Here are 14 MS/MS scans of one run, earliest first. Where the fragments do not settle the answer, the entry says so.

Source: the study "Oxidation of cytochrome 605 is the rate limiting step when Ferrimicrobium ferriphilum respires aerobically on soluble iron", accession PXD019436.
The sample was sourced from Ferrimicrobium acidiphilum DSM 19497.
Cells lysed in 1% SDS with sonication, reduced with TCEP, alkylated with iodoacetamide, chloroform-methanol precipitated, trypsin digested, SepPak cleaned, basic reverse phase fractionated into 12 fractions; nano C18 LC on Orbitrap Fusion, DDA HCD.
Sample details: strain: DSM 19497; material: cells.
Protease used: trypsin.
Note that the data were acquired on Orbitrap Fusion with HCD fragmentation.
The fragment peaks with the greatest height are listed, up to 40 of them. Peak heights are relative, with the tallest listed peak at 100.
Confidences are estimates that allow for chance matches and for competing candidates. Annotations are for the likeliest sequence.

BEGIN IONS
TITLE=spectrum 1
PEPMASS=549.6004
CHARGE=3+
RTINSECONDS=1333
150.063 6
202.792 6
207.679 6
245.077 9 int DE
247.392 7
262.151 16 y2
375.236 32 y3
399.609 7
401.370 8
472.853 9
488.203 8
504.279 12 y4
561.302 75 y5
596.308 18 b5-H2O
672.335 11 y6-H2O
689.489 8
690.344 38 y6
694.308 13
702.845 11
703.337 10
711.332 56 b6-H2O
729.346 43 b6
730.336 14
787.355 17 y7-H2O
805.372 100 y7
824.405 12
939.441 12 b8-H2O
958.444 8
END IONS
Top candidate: ELKN[Deamidated]QDIDEGEISR [moderate, 70%]; ELKNQ[Deamidated]DIDEGEISR [very weak, 20%]
Protein's organism: Ferrimicrobium acidiphilum

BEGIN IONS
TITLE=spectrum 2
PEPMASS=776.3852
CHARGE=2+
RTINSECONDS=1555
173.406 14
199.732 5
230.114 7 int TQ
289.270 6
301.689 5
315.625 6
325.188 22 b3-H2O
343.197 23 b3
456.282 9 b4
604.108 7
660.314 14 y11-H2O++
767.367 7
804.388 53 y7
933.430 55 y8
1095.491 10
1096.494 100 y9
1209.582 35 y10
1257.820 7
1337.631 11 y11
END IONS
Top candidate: ITQIYEGTN[Deamidated]Q[Deamidated]VQR [very weak, 30%]; ITQIYEGTNQ[Deamidated]VQ[Deamidated]R [very weak, 30%]; ITQIYEGTN[Deamidated]QVQ[Deamidated]R [very weak, 25%]; another sequence or form [very weak, 15%]
The site of the modification is ambiguous.
Protein's organism: Ferrimicrobium acidiphilum

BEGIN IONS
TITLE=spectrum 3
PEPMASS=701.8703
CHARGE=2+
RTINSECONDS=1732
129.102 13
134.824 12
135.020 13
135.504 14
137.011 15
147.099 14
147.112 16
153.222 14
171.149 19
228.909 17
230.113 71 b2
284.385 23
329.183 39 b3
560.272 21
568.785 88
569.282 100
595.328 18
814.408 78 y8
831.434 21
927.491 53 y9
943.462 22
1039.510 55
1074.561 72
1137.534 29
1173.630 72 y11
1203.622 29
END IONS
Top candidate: TQVFLSQ[Deamidated]APTGPR [moderate, 80%]; another sequence or form [very weak, 20%]

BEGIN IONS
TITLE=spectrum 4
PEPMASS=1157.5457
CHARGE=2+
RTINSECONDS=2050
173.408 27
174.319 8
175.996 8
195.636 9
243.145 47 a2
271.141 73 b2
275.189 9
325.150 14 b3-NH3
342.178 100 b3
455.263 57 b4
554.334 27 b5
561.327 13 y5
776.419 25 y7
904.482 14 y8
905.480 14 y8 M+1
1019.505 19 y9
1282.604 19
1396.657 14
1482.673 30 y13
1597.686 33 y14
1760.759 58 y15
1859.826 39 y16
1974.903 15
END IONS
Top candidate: [Carbamidomethyl]-NVAIVYDSNDFDQSQAETLK [moderate, 65%]; another sequence or form [very weak, 35%]

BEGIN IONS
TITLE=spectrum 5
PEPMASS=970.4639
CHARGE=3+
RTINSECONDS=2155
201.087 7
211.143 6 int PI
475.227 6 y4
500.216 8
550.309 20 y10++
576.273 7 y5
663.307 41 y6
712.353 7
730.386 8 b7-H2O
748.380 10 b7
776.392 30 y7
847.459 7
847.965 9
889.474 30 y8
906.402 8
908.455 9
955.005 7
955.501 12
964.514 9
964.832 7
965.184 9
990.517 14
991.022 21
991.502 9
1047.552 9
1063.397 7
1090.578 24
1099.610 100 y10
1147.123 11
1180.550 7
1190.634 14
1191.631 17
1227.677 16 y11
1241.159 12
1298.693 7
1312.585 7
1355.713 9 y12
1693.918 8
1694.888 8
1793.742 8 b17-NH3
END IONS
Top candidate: FSPTTTLSNC[Carbamidomethyl]AMN[Deamidated]GAQQPILLSTDQGR [strong, 85%]; FSPTTTLSN[Deamidated]C[Carbamidomethyl]AMNGAQQPILLSTDQGR [very weak, 5%]
Precursor error: +0.1 ppm
Backbone bonds with an ion: 9 of 26
Protein's organism: Ferrimicrobium acidiphilum
Order taken from the database: F1-L7, S8-A15, P18-I19, D24-R27

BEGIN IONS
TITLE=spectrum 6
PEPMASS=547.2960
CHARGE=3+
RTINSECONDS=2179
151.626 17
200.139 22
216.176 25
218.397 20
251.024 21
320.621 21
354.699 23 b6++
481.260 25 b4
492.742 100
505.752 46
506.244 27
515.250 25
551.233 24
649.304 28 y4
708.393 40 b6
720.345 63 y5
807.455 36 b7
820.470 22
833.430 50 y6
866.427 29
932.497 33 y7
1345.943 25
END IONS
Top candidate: HMLVVQVIAQQW[Dioxidation]R [very weak, 35%]; another sequence or form [moderate, 65%]

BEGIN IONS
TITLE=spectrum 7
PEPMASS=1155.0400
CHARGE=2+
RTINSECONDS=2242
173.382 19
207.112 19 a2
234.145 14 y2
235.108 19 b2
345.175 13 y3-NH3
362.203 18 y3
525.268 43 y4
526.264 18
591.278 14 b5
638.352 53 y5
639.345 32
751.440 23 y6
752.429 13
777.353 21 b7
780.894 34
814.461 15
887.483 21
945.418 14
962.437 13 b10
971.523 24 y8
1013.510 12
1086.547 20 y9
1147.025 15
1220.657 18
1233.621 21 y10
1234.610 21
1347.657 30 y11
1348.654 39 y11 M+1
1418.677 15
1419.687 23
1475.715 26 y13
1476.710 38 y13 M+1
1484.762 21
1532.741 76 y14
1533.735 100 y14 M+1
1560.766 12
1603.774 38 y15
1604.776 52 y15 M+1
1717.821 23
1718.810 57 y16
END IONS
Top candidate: AYENLN[Deamidated]AGGANFDGYILYQSK [strong, 90%]
Precursor error: +0.3 ppm
Backbone bonds with an ion: 14 of 20
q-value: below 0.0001
Protein's organism: Ferrimicrobium acidiphilum
Order taken from the database: A1-Y2, E3-L5, G9-A10, G14-Y15, S20-K21

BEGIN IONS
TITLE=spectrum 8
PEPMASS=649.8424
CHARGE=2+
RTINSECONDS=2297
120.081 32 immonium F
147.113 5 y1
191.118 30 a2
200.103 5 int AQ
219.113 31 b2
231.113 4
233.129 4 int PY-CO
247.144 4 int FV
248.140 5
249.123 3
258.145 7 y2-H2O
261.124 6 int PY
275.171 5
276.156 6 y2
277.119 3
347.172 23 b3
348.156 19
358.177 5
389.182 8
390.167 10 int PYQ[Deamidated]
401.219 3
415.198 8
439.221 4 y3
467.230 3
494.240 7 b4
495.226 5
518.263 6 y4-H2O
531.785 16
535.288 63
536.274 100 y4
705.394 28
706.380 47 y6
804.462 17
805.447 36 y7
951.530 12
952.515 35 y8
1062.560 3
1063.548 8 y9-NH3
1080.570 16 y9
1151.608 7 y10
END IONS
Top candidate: FAQFVGIPYQ[Deamidated]K [strong, 95%]
Precursor error: -0.3 ppm
Backbone bonds with an ion: 9 of 10
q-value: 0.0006
Protein's organism: Ferrimicrobium acidiphilum
Order taken from the database: G6-I7

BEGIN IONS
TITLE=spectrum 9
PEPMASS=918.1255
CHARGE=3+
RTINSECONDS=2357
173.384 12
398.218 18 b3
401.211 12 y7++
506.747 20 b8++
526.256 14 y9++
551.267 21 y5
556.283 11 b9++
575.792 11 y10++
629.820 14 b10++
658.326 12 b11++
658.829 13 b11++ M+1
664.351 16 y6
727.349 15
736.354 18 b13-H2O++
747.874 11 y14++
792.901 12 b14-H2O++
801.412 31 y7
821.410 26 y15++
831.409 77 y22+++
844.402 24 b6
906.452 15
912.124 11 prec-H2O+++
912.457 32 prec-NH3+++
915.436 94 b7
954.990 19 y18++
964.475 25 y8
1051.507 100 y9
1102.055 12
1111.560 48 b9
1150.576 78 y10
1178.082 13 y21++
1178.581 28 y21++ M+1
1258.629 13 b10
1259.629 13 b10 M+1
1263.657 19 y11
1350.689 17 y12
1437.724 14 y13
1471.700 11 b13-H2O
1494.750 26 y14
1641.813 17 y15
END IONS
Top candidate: FLHDW[Dioxidation]LAPVFGSSLVSYHLSSTEK [strong, 85%]; another sequence or form [very weak, 15%]
Precursor error: +0.1 ppm
Backbone bonds with an ion: 16 of 23
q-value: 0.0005
Protein's organism: Ferrimicrobium acidiphilum
Order taken from the database: F1-L2, D4-L6, S20-K24

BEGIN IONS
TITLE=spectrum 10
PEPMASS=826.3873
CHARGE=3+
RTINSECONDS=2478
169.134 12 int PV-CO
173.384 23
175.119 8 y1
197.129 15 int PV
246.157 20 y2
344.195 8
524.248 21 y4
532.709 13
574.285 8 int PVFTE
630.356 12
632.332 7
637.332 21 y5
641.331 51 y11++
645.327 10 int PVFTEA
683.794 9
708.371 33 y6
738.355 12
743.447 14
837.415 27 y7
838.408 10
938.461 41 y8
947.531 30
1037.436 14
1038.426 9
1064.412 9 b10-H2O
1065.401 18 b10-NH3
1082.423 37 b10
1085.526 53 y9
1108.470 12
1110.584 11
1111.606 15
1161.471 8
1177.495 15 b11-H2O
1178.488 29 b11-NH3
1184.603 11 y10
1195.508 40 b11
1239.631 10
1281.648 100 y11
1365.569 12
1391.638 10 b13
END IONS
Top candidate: SM[Oxidation]GNFGQNTEIPVFTEALYDAR with an M+1 precursor [very strong, 99%]
Backbone bonds with an ion: 11 of 21
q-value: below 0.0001
Protein's organism: Ferrimicrobium acidiphilum
Order taken from the database: S1-E10, Y19-D20

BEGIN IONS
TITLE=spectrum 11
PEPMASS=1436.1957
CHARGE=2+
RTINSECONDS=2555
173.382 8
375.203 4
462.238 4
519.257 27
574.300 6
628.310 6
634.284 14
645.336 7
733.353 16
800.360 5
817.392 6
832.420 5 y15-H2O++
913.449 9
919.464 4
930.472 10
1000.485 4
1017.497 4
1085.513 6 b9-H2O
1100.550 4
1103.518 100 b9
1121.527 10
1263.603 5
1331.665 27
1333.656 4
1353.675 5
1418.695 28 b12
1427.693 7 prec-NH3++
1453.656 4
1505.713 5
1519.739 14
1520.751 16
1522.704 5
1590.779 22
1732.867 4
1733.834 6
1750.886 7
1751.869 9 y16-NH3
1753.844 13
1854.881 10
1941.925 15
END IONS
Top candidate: VFDLREDEVSDLVAM[Oxidation]LSQ[Deamidated]APMFVSR [very weak, 15%]; TAFQAINGFDEQFAISLNDIDLC[Carbamidomethyl]LR [very weak, 15%]; VFDLREDEVSDLVAMLSQAPM[Oxidation]FVSR with an M+1 precursor [very weak, 10%]; VFDLREDEVSDLVAM[Oxidation]LSQAPMFVSR with an M+1 precursor [very weak, 5%]; another sequence or form [weak, 55%]

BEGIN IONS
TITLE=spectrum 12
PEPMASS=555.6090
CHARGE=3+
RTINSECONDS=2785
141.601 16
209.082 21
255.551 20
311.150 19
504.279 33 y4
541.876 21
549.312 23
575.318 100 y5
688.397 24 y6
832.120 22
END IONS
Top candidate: N[Deamidated]GEFQLTDAIAELSR [weak, 55%]; another sequence or form [weak, 45%]

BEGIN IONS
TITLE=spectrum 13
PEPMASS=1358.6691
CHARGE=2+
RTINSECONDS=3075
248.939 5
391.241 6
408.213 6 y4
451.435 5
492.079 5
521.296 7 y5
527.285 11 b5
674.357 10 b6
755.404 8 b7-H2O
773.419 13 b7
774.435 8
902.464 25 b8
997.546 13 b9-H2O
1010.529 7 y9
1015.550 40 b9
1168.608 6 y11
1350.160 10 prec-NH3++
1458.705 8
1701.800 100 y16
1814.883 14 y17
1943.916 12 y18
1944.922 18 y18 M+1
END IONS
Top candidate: PTLSQFVELPFSSDSAEFNVLSSSK [strong, 90%]
Precursor error: -1.6 ppm
Backbone bonds with an ion: 9 of 24
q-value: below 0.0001
Protein's organism: Ferrimicrobium acidiphilum
Order taken from the database: P1-Q5, P10-D14, S15-A16, E17-V20, S22-K25

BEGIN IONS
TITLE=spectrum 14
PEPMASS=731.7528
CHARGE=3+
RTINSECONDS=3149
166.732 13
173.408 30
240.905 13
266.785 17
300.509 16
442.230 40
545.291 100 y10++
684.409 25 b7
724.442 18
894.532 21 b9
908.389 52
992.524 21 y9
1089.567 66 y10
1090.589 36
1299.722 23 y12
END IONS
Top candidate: AVPVLGFPIPLPGDAFQVLSR [weak, 60%]; another sequence or form [weak, 40%]